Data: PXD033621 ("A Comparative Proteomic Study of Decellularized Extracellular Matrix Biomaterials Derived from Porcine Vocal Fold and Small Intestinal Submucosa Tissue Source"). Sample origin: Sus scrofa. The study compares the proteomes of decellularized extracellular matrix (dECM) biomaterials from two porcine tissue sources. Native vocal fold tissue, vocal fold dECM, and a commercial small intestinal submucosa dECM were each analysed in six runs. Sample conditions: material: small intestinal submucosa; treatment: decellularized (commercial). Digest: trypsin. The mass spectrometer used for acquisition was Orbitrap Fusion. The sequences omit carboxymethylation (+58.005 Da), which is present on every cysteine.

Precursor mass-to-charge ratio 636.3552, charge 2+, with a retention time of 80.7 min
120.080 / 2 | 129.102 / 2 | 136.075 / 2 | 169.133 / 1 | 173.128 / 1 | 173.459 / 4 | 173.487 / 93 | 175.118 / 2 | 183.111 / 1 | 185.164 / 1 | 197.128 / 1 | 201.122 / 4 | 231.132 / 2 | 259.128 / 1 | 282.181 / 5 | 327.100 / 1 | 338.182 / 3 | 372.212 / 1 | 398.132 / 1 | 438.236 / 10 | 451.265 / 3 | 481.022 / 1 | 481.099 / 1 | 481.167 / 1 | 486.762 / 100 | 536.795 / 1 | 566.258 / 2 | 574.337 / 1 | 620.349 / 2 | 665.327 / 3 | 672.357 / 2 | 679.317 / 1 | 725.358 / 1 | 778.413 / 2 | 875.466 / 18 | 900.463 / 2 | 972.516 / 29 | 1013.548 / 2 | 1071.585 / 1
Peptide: LSVPPLVEVM(diox)R
Estimated probability: 0.85
Other possibilities: none of these (confidence 0.15)
Mods: dioxidation on M10
Molecular formula: C56H98N14O17S
Monoisotopic mass: 1270.6955 Da
Precursor mass error: +0.3 ppm
Explained intensity: 58%
Bond coverage: 7 of 10
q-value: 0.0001
Order not fixed by the main ion series: L1-S2, E8-M10
Interpreted peaks:
169.13	internal VP-CO
173.13	a2
175.12	y1
183.11	b2-H2O
197.13	internal VP
201.12	b2
282.18	b3-H2O
438.24	y7^2
486.76	y8^2
566.26	y4
665.33	y5
778.41	y6
875.47	y7
972.52	y8
1071.59	y9